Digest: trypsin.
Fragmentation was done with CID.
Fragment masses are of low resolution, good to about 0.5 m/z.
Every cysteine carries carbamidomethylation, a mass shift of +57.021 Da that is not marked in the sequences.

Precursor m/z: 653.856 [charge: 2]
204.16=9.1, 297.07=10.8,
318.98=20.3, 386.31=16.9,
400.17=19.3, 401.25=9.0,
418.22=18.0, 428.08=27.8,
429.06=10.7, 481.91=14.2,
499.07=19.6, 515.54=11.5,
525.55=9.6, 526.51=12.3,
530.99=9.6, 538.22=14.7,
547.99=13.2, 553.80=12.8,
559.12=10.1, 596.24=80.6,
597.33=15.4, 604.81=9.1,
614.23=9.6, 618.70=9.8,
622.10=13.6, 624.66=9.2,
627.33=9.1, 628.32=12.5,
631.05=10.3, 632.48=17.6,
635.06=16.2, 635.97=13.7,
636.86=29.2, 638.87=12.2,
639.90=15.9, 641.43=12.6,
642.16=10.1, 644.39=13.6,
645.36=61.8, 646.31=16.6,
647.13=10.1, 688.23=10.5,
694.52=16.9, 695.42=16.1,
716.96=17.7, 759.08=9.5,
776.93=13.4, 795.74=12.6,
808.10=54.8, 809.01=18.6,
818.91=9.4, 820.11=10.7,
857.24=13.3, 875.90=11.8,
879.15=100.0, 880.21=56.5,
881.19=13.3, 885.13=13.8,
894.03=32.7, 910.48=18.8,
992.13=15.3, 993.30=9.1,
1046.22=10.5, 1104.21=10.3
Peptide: ISNIAYNIVN[Deamidated]GK (0.98)
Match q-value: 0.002 | Precursor neutral mass: 1305.697 Da
Assigned peaks:
- y8, 879.15
- y8 13C, 880.21
- y7, 808.10
- b4, 428.08
- y3, 318.98
- b5, 499.07
- a4 or y4-H2O, 400.17
- y7 13C, 809.01
- y4, 418.22
- y10^2, 553.80
- b3-H2O, 297.07
- b4 13C, 429.06
- y5, 530.99